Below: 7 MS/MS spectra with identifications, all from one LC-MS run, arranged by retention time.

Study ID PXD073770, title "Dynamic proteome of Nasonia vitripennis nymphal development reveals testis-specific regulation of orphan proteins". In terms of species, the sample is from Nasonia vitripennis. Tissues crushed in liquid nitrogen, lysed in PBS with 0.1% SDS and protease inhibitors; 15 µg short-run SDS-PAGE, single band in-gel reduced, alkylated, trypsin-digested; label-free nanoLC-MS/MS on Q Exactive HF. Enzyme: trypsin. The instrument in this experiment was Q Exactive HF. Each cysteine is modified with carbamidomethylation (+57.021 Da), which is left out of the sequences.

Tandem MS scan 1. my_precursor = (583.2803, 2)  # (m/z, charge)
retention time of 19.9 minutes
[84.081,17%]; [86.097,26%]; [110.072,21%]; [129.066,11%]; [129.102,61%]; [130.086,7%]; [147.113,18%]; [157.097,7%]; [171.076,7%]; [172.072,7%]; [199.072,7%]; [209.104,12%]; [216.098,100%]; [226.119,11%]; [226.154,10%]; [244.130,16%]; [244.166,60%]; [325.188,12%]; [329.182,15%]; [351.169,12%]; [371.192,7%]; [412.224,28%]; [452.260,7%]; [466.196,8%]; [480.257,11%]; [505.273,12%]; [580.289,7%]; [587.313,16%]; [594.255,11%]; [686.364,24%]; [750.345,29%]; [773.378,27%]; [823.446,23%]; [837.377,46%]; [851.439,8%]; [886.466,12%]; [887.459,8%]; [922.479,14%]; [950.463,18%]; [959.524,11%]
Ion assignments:
y(1) +K: 147.113
y(3) +GM(+15.99): 351.169
y(4) +D: 466.196
y(5) +Q: 594.255
y(7) +GV: 750.345
y(8) +S: 837.377
y(9) +L: 950.463
b(2) +TN: 216.098
b(3) +L: 329.182
y(1)-18: 129.102
y(1)-17: 130.086
y(8)-64: 773.378
y(9)-64: 886.466
b(2)-17: 199.072
imm K-17: 84.081
imm L/I: 86.097
Matches:
1. TNLSGVQDGM(+15.99)K	0.99
Modified residues: oxidation on M10; Elemental formula: C46H80N14O19S; Calculated monoisotopic mass: 1164.5445 Da; Mass error: +1.3 ppm; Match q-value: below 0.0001
Likely co-fragmented peptide: GVSVHVSNAAPK, charge 2, m/z 583.32; its peaks: b(2) 157.097, b(3) 244.130, y(2) 244.166, b(5) 480.257, y(6) 587.313, y(8) 823.446, b(9) 851.439, b(10) 922.479

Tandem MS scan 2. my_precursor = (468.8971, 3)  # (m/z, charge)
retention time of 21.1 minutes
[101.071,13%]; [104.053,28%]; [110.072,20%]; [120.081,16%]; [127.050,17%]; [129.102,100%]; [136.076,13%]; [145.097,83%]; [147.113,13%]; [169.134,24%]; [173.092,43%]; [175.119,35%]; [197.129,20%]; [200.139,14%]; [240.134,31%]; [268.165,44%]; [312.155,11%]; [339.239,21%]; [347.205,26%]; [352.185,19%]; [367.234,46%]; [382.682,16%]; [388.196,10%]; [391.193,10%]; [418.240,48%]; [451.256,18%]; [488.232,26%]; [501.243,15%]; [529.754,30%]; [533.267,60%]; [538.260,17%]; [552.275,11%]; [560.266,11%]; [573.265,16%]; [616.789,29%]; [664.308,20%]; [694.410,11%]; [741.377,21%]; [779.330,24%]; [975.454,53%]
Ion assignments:
y(1) +R: 175.119
y(3) +TA: 347.205
y(4) +A: 418.240
y(5) +D: 533.267
y(6) +M: 664.308
y(7) +D: 779.330
y(9) +PV: 975.454
y(9)^2+: 488.232
y(10)^2+ +K: 552.275
b(2) +TA: 173.092
b(7): 741.377
a(2): 145.097
internal-PV-28: 169.134
internal-PV: 197.129
internal-PVD: 312.155
imm M: 104.053
Matches:
1. TAEKPVDMDATAR	0.99
Modified residues: none; Elemental formula: C57H97N17O22S; Calculated monoisotopic mass: 1403.6715 Da; Mass error: -1.4 ppm; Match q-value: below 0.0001

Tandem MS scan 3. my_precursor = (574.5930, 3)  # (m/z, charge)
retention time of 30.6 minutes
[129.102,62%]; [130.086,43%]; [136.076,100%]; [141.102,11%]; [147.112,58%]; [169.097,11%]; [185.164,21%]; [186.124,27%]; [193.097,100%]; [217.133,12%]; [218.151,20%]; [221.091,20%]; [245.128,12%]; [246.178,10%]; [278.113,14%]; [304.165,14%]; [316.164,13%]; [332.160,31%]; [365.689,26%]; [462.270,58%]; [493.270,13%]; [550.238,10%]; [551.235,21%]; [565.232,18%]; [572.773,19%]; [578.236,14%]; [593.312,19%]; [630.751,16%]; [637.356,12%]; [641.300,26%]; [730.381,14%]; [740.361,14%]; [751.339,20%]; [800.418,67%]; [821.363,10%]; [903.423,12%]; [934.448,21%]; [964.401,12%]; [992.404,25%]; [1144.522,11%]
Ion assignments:
y(1) +K: 147.112
y(2) +A: 218.151
y(4) +PF: 462.270
y(5) +M: 593.312
y(6) +H: 730.381
y(6)^2+: 365.689
y(10): 1144.522
y(10)^2+: 572.773
y(11)^2+ +H: 641.300
y(13)^2+ +GY: 751.339
b(2) +GY: 221.091
b(3) +G: 278.113
b(5) +YH: 578.236
b(9): 992.404
b(10)^2+ +H: 565.232
b(11)^2+ +M: 630.751
y(1)-18: 129.102
y(1)-17: 130.086
a(2): 193.097
a(5): 550.238
a(9): 964.401
internal-PF-28: 217.133
internal-PF: 245.128
internal-PFA: 316.164
imm Y: 136.076
Matches:
1. GYGYHGYGHHMPFAK	0.99
Modified residues: none; Elemental formula: C81H104N22O19S; Calculated monoisotopic mass: 1720.7569 Da; Mass error: +0.2 ppm; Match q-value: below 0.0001

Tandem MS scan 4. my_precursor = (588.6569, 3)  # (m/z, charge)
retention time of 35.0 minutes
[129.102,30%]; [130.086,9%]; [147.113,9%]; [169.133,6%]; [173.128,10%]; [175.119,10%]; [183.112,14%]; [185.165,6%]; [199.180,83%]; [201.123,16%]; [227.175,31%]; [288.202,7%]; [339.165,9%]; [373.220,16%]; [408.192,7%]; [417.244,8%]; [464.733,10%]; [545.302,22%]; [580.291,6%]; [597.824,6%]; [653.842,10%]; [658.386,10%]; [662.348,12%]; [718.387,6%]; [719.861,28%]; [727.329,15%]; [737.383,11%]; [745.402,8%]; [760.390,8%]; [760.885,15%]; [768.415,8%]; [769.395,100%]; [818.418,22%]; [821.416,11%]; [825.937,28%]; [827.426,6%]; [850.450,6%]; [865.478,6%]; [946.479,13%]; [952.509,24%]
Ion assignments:
y(1) +K: 147.113
y(6): 737.383
y(7) +K: 865.478
y(8) +S: 952.509
y(10)^2+ +NK: 597.824
y(11)^2+ +E: 662.348
y(12)^2+ +D: 719.861
y(13)^2+ +V: 769.395
y(14)^2+ +I: 825.937
b(2) +II: 227.175
y(1)-18: 129.102
y(1)-17: 130.086
y(11)-17^2+: 653.842
y(13)-18^2+: 760.390
y(13)-17^2+: 760.885
a(2): 199.180
internal-SL-28: 173.128
internal-SL-18: 183.112
internal-SL: 201.123
Matches:
1. IIVDENKSKFENSLK	0.99
Modified residues: none; Elemental formula: C78H130N20O26; Calculated monoisotopic mass: 1762.9465 Da; Mass error: +1.3 ppm; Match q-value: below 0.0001

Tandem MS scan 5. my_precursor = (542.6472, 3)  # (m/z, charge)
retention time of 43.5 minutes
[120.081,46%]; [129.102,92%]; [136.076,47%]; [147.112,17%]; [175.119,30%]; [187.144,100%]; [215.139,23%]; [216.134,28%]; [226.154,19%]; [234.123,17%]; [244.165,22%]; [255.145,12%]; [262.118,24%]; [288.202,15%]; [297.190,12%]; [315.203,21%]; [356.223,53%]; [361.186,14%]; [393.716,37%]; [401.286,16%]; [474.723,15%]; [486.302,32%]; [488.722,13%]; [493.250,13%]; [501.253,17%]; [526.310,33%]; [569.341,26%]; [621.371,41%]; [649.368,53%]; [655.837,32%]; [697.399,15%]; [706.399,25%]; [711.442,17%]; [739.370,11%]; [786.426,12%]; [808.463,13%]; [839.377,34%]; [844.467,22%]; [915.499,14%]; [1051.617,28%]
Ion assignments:
y(1) +K: 147.112
y(2) +P: 244.165
y(6): 711.442
y(6)^2+: 356.223
y(9) +PKD: 1051.617
y(9)^2+: 526.310
y(12)^2+ +NFV: 706.399
b(2) +TL: 215.139
b(8): 915.499
y(1)-18: 129.102
y(2)-18: 226.154
y(12)-18^2+: 697.399
a(2): 187.144
internal-NF-28: 234.123
internal-NF: 262.118
internal-NFV: 361.186
imm F: 120.081
Matches:
1. TLNFVPKDPKELPK	0.90
Modified residues: none; Elemental formula: C76H124N18O21; Calculated monoisotopic mass: 1624.9188 Da; Mass error: +0.6 ppm; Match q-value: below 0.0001

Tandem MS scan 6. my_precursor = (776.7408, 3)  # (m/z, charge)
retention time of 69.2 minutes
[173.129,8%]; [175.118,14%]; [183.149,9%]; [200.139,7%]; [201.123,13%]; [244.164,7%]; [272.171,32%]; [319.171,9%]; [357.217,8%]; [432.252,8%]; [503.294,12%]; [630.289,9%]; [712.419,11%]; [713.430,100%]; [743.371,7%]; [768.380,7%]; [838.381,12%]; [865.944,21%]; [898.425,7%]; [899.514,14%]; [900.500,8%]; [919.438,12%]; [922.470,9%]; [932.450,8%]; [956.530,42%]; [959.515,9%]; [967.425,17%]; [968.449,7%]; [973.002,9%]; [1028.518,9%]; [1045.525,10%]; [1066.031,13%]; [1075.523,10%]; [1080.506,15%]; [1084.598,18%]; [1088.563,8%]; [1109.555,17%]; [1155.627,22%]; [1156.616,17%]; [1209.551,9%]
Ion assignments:
y(1) +R: 175.118
y(3) +SG: 319.171
y(4) +L: 432.252
y(5) +A: 503.294
y(7) +PI: 713.430
y(7)^2+: 357.217
y(8) +W: 899.514
y(9) +G: 956.530
y(10) +Q: 1084.598
y(11) +A: 1155.627
b(8): 932.450
b(9) +I: 1045.525
b(5)-17: 630.289
b(9)-17: 1028.518
internal-SI-28: 173.129
internal-SI: 201.123
Matches:
1. QNFKEPTSIQAQGWPIALSGR	0.99
Modified residues: none; Elemental formula: C104H162N30O31; Calculated monoisotopic mass: 2327.2022 Da; Mass error: -0.7 ppm; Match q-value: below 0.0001

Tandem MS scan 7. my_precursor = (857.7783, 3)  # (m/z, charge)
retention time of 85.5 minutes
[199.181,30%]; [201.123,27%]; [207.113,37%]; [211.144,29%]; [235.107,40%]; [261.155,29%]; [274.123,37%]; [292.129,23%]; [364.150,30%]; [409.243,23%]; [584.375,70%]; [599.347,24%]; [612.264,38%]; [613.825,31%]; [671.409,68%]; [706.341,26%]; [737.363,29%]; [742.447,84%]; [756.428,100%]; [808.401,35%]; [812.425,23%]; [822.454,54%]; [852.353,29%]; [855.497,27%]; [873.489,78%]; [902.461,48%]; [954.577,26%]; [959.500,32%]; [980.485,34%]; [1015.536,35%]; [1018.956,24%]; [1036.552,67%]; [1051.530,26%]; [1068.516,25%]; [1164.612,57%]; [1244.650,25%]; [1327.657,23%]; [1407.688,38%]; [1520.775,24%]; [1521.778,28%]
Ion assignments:
y(2) +NK: 261.155
y(5) +PLL: 584.375
y(6) +S: 671.409
y(7) +A: 742.447
y(8) +M: 873.489
y(9) +Y: 1036.552
y(11) +GA: 1164.612
y(12) +Y: 1327.657
b(7): 706.341
b(9) +PV: 902.461
b(10) +I: 1015.536
b(13) +ATG: 1244.650
internal-AY-28: 207.113
internal-PL: 211.144
internal-AY: 235.107
internal-YGA: 292.129
internal-FTD: 364.150
Matches:
1. LGTAFTDPVIATGYGAYMASPLLNK	0.90
Modified residues: none; Elemental formula: C118H183N27O35S; Calculated monoisotopic mass: 2570.3091 Da; Mass error: +1.6 ppm; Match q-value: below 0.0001